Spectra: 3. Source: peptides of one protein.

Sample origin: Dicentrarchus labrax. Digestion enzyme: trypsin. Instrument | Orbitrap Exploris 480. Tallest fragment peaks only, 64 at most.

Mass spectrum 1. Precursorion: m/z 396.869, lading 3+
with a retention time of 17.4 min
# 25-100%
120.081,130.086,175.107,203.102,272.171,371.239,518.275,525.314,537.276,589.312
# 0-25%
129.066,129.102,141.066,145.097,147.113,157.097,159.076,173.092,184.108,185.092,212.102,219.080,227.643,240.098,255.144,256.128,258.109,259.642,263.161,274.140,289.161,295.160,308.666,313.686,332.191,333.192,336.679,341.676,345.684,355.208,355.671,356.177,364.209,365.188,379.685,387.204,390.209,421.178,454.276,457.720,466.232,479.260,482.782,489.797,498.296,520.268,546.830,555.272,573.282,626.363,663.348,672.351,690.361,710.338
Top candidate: RPTMSHFGQK
Confidence: 99%
Ions assigned:
120.08 → imm(F)
129.10 → y1-H2O
130.09 → y1-NH3
147.11 → y1
308.67 → y5++
332.19 → y3
355.21 → b3
355.67 → b6++
457.72 → b8++
479.26 → y4
555.27 → b5-H2O
573.28 → b5
710.34 → b6
Apparently also in the isolation window: TTAM(+15.99)VPR (2+, m/z 396.21): b2 203.10, y2 272.17, b3 274.14, y3 371.24, b4 421.18, y4 518.28, y5 589.31, y6 690.36

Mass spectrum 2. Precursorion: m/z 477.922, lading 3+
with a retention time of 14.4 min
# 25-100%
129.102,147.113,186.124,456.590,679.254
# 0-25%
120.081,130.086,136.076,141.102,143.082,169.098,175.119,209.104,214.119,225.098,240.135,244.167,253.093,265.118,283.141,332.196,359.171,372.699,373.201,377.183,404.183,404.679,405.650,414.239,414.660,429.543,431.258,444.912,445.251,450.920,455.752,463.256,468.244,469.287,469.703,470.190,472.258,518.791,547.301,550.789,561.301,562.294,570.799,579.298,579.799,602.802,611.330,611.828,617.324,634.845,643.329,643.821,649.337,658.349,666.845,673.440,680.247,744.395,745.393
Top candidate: VKRPTM(+15.99)SHFGQK
Confidence: 99%
Ions assigned:
120.08 → imm(F)
129.10 → y1-H2O
130.09 → y1-NH3
147.11 → y1
240.14 → y4++
332.20 → y3
456.59 → p-CH4SO+++
468.24 → b8-H2O++
550.79 → b9++
570.80 → y10-CH4SO++
579.30 → b10++
579.80 → b10++ isotope
602.80 → y10++
634.85 → y11-CH4SO++
643.33 → b11++
666.85 → y11++

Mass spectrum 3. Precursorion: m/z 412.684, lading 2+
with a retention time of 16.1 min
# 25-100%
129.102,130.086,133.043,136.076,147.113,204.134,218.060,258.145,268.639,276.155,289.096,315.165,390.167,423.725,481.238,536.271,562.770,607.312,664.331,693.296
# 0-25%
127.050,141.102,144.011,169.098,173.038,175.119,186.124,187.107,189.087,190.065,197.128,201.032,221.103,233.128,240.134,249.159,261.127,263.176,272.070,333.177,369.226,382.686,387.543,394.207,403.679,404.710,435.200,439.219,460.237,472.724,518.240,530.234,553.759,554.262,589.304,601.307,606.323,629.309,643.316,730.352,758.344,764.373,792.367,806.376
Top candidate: C(+57.02)GAPYEK
Confidence: 99%
Ions assigned:
129.10 → y1-H2O
130.09 → y1-NH3
133.04 → a1
136.08 → imm(Y)
141.10 → internal AP-CO
147.11 → y1
169.10 → internal AP
190.07 → a2
218.06 → b2
258.15 → y2-H2O
268.64 → y4++
276.16 → y2
289.10 → b3
390.17 → internal PYE
403.68 → p-H2O++
439.22 → y3
536.27 → y4
589.30 → y5-H2O
607.31 → y5
664.33 → y6

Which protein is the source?
trypsin (cfi, A0A8C4H1E1).

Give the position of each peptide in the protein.
VKRPTMSHFGQK (129-140), RPTMSHFGQK (131-140), CGAPYEK (141-147).

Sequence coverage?
19 of 651 residues (3%).